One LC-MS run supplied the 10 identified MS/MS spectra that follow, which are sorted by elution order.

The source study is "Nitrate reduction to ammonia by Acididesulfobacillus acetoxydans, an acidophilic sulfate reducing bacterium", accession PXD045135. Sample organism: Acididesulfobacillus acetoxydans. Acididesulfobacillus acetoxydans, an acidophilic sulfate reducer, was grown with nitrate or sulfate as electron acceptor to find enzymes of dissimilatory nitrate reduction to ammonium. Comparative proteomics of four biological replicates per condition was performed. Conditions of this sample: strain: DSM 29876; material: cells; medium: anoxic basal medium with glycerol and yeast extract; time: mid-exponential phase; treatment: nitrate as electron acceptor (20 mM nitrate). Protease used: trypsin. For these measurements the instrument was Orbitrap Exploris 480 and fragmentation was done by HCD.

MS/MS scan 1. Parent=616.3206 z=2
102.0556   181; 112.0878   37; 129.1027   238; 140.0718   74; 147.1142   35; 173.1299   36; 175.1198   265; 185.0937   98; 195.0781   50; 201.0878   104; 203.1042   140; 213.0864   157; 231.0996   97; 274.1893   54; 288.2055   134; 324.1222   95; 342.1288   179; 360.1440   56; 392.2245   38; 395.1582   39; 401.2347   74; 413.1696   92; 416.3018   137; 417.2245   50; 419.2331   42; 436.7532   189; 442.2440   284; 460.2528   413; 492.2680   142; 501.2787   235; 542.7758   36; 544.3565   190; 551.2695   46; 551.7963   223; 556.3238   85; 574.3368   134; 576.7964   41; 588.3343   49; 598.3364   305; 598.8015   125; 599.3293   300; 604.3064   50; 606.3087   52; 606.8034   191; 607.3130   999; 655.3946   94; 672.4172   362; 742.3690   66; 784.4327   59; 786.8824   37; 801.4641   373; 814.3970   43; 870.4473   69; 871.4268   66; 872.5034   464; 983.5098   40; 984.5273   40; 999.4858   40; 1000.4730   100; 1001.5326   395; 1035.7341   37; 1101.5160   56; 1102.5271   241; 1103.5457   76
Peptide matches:
1) ETEAEQQKIR (99%)
Elemental formula: C50H86N16O20 | Matched intensity: 59% | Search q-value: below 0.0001 | Neutral mass: 1230.627 Da
Explained peaks: y1 = 175.12, y2 = 288.21, y3 = 416.30, y4 = 544.36, y5 = 672.42, y6 = 801.46, y6++ = 401.23, y7 = 872.50, y7++ = 436.75, y8 = 1001.53, y8++ = 501.28, y9++ = 551.80, b2 = 231.10, b3 = 360.14, y5-NH3 = 655.39, y6-NH3 = 784.43, y6-H2O++ = 392.22, y8-NH3 = 984.53, y8-H2O++ = 492.27, b2-H2O = 213.09, b3-H2O = 342.13, b4-H2O = 413.17, a1 = 102.06, a2 = 203.10, parent-H2O++ = 607.31, internal EA = 201.09, immonium R-NH3 = 112.09

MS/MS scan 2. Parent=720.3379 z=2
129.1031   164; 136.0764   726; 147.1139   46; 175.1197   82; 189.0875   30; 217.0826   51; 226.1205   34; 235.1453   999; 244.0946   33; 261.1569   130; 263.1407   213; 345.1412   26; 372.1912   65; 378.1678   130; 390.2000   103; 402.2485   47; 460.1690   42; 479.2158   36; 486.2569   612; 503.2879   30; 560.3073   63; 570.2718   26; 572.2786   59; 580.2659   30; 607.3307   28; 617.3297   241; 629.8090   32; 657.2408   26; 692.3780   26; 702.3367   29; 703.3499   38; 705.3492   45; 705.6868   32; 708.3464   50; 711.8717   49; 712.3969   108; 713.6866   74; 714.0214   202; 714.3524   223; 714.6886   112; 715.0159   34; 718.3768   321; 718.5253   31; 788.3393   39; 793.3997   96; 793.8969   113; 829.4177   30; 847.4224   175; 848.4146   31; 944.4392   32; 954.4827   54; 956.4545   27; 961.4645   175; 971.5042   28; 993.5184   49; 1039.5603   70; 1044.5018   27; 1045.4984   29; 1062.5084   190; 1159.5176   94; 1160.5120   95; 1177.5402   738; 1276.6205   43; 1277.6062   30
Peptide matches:
1) YVDTNETGGIENK (99%)
Elemental formula: C60H94N16O25 | Matched intensity: 74% | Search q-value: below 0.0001 | Neutral mass: 1438.661 Da
Explained peaks: y1 = 147.11, y2 = 261.16, y3 = 390.20, y4 = 503.29, y5 = 560.31, y6 = 617.33, y7 = 718.38, y8 = 847.42, y9 = 961.46, y10 = 1062.51, y11 = 1177.54, y12 = 1276.62, b2 = 263.14, b3 = 378.17, b4 = 479.22, y1-H2O = 129.10, y3-H2O = 372.19, y4-NH3 = 486.26, y8-H2O = 829.42, y9-NH3 = 944.44, y10-H2O = 1044.50, y11-NH3 = 1160.51, y11-H2O++ = 580.27, y12-H2O++ = 629.81, a2 = 235.15, internal DT-CO = 189.09, internal DT = 217.08, internal NE = 244.09, internal TNE = 345.14, internal DTNE = 460.17, immonium Y = 136.08, y10-H2O isotope = 1045.50

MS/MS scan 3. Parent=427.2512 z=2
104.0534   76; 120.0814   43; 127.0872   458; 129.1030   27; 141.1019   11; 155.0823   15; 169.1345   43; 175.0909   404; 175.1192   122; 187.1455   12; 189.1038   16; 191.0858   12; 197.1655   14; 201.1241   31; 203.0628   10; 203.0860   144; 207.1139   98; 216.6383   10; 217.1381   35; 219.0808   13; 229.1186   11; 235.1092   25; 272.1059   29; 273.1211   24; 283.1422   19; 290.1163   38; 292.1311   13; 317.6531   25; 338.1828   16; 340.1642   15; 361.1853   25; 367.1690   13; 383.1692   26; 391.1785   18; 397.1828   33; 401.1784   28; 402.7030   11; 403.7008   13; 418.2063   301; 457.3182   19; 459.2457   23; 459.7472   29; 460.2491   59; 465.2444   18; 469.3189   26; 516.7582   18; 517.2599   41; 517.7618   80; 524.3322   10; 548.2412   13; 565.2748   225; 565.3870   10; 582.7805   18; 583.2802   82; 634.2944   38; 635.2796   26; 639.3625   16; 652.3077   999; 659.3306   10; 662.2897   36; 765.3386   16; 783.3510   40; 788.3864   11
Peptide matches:
1) TLDVHIR (90%)
Elemental formula: C37H64N12O11 | Matched intensity: 4% | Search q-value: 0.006 | Neutral mass: 852.488 Da
Explained peaks: y1 = 175.12, y4 = 524.33, y5 = 639.36, a2 = 187.15
Likely co-fragmented peptide: AMSFGADR/2 at m/z 427.70, with b2 = 203.09, b3 = 290.12, y3 = 361.19, y4 = 418.21, y5 = 565.27, y6 = 652.31, y7 = 783.35

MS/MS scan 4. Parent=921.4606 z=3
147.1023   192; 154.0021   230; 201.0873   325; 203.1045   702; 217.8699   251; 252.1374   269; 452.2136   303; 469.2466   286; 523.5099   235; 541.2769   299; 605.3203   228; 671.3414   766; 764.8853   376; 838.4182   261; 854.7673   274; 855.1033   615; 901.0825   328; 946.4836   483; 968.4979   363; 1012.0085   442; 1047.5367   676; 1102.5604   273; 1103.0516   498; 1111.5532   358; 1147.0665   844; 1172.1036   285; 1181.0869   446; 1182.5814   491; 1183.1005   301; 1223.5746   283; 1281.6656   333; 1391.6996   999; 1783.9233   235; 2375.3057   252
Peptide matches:
1) AEPTAAQASPNPVHPAPSRPDPGNISPS (90%)
Elemental formula: C118H184N36O41 | Matched intensity: 66% | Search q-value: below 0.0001 | Neutral mass: 2761.360 Da
Explained peaks: y2 = 203.10, y7 = 671.34, y14 = 1391.70, y15++ = 764.89, y19++ = 968.50, y20++ = 1012.01, y21++ = 1047.54, y22++ = 1111.55, y23++ = 1147.07, y24++ = 1182.58, y26++ = 1281.67, y26+++ = 854.77, b2 = 201.09, y22-H2O++ = 1102.56, y22-NH3++ = 1103.05, b5-H2O = 452.21, internal PTAAQ = 469.25, y26+++ isotope = 855.10

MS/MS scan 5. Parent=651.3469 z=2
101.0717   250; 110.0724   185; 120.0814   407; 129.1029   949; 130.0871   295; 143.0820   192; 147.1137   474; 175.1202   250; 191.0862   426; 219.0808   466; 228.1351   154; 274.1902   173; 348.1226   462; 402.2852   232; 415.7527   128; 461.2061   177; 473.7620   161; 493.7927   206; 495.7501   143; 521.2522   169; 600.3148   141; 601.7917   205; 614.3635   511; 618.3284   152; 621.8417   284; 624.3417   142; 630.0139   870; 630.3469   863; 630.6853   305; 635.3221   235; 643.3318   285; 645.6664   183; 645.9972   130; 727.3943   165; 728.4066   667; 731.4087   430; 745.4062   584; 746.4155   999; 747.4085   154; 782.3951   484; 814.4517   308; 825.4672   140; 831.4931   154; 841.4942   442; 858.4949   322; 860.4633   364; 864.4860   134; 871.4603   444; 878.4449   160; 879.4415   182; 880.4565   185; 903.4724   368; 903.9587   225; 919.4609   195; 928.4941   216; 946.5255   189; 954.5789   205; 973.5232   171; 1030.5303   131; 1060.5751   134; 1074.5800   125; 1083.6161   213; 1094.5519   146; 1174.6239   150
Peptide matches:
1) SMELLNPDVRK (90%)
Elemental formula: C55H96N16O18S | Matched intensity: 29% | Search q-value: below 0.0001 | Neutral mass: 1300.679 Da
Explained peaks: y1 = 147.11, y3 = 402.29, y5 = 614.36, y6 = 728.41, y7 = 841.49, y8 = 954.58, y9 = 1083.62, b2 = 219.08, b3 = 348.12, b4 = 461.21, y1-H2O = 129.10, y1-NH3 = 130.09, a2 = 191.09

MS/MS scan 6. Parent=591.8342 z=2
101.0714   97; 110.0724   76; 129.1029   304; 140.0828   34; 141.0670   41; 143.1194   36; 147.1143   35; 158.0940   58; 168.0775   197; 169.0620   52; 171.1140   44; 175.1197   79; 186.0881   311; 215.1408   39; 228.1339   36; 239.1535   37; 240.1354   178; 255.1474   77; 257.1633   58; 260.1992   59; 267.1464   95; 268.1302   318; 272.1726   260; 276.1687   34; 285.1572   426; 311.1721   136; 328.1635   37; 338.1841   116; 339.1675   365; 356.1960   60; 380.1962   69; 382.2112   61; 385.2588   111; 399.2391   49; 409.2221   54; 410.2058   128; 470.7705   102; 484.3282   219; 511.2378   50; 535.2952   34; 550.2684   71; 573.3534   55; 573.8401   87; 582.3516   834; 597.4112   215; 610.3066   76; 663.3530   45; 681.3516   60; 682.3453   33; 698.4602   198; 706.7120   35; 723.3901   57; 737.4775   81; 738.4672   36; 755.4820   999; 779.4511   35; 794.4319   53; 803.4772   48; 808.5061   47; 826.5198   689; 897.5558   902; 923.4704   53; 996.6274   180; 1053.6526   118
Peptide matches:
1) LEHMVLAEKL (90%)
Elemental formula: C53H91N13O15S | Matched intensity: 7% | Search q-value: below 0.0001 | Neutral mass: 1181.654 Da
Explained peaks: y2 = 260.20, y7 = 803.48, y8++ = 470.77, y9++ = 535.30, b3 = 380.20, b4 = 511.24, b5 = 610.31, b6 = 723.39, b7 = 794.43, b8 = 923.47, a2 = 215.14, immonium H = 110.07
Likely co-fragmented peptide: QGVAAGTIVIPR/2 at m/z 591.36, with y1 = 175.12, b2 = 186.09, y2 = 272.17, b3 = 285.16, b4 = 356.20, y3 = 385.26, y4 = 484.33, y5 = 597.41, y6 = 698.46, y7 = 755.48, y8 = 826.52, y9 = 897.56, y10 = 996.63, y11 = 1053.65

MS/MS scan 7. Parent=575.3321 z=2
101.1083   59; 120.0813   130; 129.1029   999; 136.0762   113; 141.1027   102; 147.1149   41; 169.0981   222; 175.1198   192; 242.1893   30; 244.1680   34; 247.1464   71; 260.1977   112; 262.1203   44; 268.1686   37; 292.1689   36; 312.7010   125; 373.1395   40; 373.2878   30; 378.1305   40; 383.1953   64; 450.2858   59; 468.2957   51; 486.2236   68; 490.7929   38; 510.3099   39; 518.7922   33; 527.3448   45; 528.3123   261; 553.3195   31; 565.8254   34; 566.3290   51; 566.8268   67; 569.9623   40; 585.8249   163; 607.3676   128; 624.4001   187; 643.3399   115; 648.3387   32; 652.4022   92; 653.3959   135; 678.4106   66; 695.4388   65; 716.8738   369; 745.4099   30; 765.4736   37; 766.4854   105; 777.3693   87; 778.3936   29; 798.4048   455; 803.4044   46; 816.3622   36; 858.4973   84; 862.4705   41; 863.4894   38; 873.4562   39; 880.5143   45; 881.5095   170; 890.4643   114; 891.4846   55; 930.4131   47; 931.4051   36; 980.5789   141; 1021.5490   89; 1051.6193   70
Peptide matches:
1) KYLNEEIKL (90%)
Elemental formula: C53H88N12O16 | Matched intensity: 15% | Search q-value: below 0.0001 | Neutral mass: 1148.650 Da
Explained peaks: y2 = 260.20, y3 = 373.29, y6 = 745.41, y7 = 858.50, y8 = 1021.55, b2 = 292.17, b5 = 648.34, b6 = 777.37, b7 = 890.46, y2-H2O = 242.19, a1 = 101.11, a7 = 862.47, parent-H2O++ = 566.33, immonium Y = 136.08, parent-H2O++ isotope = 566.83

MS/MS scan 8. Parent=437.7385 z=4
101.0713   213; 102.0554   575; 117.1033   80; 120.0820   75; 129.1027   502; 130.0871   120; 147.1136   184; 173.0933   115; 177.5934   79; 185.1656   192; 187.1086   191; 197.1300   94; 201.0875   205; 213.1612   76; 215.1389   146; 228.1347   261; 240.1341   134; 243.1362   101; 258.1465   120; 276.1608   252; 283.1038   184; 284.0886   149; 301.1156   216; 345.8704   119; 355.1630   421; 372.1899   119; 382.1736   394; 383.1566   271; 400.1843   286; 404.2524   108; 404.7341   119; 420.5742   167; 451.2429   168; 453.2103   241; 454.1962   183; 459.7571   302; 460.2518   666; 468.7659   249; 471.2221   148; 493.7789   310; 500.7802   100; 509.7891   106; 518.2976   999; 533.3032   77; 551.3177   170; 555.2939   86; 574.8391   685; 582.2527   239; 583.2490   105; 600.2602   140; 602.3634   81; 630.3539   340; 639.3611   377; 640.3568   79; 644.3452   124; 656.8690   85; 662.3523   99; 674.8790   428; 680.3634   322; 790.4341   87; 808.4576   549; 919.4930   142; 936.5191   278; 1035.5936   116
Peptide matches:
1) QGDVAEIVQKEFKEK (99%)
Elemental formula: C77H126N20O26 | Matched intensity: 81% | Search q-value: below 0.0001 | Neutral mass: 1746.925 Da
Explained peaks: y1 = 147.11, y3 = 404.25, y4 = 551.32, y5 = 680.36, y6 = 808.46, y6++ = 404.73, y7 = 936.52, y7++ = 468.77, y8 = 1035.59, y8++ = 518.30, y8+++ = 345.87, y9++ = 574.84, y10++ = 639.36, y11++ = 674.88, b3 = 301.12, b4 = 400.18, b5 = 471.22, b6 = 600.26, y1-H2O = 129.10, y1-NH3 = 130.09, y2-H2O = 258.15, y5-H2O = 662.35, y7-NH3 = 919.49, y7-H2O++ = 459.76, y7-NH3++ = 460.25, y8-NH3++ = 509.79, y10-H2O++ = 630.35, b3-H2O = 283.10, b3-NH3 = 284.09, b4-H2O = 382.17, b4-NH3 = 383.16, b5-H2O = 453.21, b5-NH3 = 454.20, b6-H2O = 582.25, a1 = 101.07, a4 = 372.19, internal AE-CO = 173.09, internal IV-CO = 185.17, internal AE = 201.09, internal IV = 213.16, internal EI-CO = 215.14, internal VQ = 228.13, internal EI = 243.14, immonium E = 102.06, immonium F = 120.08

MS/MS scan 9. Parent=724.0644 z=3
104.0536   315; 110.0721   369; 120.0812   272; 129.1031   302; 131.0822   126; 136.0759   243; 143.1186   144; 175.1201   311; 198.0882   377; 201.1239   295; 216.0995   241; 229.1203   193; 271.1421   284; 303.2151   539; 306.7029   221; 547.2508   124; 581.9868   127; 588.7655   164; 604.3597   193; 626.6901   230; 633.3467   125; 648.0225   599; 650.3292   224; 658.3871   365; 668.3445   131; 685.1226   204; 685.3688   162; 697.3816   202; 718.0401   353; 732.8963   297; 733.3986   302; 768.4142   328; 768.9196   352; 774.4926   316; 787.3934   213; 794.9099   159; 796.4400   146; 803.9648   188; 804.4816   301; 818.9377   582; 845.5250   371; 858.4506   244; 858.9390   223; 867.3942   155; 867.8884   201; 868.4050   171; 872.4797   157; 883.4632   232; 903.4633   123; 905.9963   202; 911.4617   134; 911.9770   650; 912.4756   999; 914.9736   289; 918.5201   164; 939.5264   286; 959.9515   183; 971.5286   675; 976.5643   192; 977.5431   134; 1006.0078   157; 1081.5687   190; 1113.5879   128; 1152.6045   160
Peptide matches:
1) EVLIQTRPEAFVHFAEQR (90%)
Elemental formula: C98H152N28O28 | Matched intensity: 22% | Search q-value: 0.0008 | Neutral mass: 2169.171 Da
Explained peaks: y1 = 175.12, y5 = 650.33, y6 = 787.39, y14++ = 858.45, y15++ = 914.97, y16++ = 971.53, y16+++ = 648.02, b2 = 229.12, a2 = 201.12, immonium H = 110.07, immonium F = 120.08

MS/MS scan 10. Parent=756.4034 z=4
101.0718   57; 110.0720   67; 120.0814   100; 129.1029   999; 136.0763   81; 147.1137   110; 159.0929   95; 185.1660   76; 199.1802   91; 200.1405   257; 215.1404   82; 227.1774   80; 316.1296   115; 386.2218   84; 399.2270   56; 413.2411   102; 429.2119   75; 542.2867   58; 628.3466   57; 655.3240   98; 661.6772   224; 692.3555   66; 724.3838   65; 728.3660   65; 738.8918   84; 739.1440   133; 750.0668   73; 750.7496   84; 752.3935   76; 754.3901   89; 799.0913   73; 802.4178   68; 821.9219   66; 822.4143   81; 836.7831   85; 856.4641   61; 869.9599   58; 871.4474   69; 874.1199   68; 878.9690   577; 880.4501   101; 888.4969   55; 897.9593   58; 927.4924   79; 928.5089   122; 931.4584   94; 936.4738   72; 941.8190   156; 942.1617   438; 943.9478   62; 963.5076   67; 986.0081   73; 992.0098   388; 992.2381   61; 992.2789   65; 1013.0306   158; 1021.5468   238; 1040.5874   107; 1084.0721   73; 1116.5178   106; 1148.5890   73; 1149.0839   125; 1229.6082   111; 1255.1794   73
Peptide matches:
1) AKWELVEALPKDGWAVLNAEDRPSAEK (99%)
Elemental formula: C136H212N36O42 | Matched intensity: 53% | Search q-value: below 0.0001 | Neutral mass: 3021.584 Da
Explained peaks: y1 = 147.11, y7 = 802.42, y8 = 931.46, y10 = 1116.52, y11 = 1229.61, y15++ = 821.92, y18++ = 992.01, y18+++ = 661.68, y20++ = 1084.07, y21++ = 1148.59, y22+++ = 799.09, y23+++ = 836.78, y25+++ = 941.82, b2 = 200.14, b3 = 386.22, b5 = 628.35, b7 = 856.46, b8 = 927.49, b9 = 1040.59, y1-H2O = 129.10, b16-H2O++ = 888.50, internal LVEA = 413.24, internal PKDGWA = 655.32, immonium W = 159.09, y25+++ isotope = 942.16, y21++ isotope = 1149.08